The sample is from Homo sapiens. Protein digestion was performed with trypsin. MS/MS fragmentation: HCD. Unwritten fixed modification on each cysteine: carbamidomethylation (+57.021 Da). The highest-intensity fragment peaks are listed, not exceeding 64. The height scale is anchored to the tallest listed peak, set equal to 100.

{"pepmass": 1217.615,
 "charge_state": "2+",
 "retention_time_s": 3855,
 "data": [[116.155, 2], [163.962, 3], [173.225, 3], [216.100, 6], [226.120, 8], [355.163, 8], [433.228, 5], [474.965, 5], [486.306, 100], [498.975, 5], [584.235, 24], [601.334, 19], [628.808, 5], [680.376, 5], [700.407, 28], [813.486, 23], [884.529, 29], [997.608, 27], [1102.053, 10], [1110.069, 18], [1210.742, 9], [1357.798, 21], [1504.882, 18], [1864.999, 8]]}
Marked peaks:
486.306  y4
601.334  y5
700.407  y6
813.486  y7
884.529  y8
997.608  y9
1210.742  y11
1357.798  y12
1504.882  y13
1864.999  y16
1110.069  y19++
216.100  b2
226.120  internal-PQ
355.163  internal-PQE
584.235  internal-PQEND
Sequences that fit: {"TNPQENDMFFNVIAIVDPLTR": "99%"}
Chemical formula: C108H168N28O34S | Protein: UDP-glucose:glycoprotein glucosyltransferase 2 (UGGT2, Q9NYU1) | Residues: 956-976 | Precursor neutral mass: 2433.215 Da